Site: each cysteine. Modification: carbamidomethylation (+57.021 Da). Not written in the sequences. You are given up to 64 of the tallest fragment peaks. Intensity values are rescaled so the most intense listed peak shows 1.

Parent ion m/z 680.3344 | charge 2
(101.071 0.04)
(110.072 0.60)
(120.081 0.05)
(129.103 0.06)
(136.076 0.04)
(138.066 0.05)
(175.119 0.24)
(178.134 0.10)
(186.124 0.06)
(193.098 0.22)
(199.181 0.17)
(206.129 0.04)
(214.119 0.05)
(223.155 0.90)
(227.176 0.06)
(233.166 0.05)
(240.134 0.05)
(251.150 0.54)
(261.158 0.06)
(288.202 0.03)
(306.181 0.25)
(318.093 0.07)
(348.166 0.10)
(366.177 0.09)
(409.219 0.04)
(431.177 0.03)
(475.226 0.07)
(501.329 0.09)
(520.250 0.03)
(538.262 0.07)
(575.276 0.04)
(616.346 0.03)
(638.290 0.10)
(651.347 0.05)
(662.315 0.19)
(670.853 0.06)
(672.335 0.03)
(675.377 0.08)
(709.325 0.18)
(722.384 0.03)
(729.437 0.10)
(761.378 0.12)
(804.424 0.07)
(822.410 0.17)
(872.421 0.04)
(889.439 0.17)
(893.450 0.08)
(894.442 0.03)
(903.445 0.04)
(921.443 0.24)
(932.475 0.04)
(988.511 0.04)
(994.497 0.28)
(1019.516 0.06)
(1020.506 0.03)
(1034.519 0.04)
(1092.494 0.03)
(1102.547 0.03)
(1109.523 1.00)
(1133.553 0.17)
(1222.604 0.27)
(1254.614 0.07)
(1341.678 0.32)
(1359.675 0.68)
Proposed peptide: HIDTALAYGNER
Est. probability: 0.99
Modifications: none | Molecular formula: C58H90N18O20 | Monoisotopic mass: 1358.6579 Da | Precursor error: -2.7 ppm | Cleavages seen: 9 of 11 | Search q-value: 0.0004 | Observed mass: 1358.654 Da | Order not fixed by the main ion series: G9-E11
Ion assignments: Imm-H = 110.072, Imm-Y = 136.076, y1 = 175.119, a2 = 223.155, b2 = 251.150, b3-H2O = 348.166, b3 = 366.177, y4 = 475.226, b5-H2O = 520.250, b5 = 538.262, y5 = 638.290, b6 = 651.347, y6 = 709.325, b7 = 722.384, y7 = 822.410, y8 = 893.450, y9 = 994.497, y10-NH3 = 1092.494, y10 = 1109.523, y11 = 1222.604, p = 1359.675

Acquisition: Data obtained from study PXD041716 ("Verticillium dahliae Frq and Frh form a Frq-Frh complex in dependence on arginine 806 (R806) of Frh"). Sampled organism(s): Verticillium dahliae JR2. Cleavage enzyme: trypsin. The instrument used was Q Exactive HF. Where isotope peaks gave a fragment's charge, it was converted to its singly charged m/z.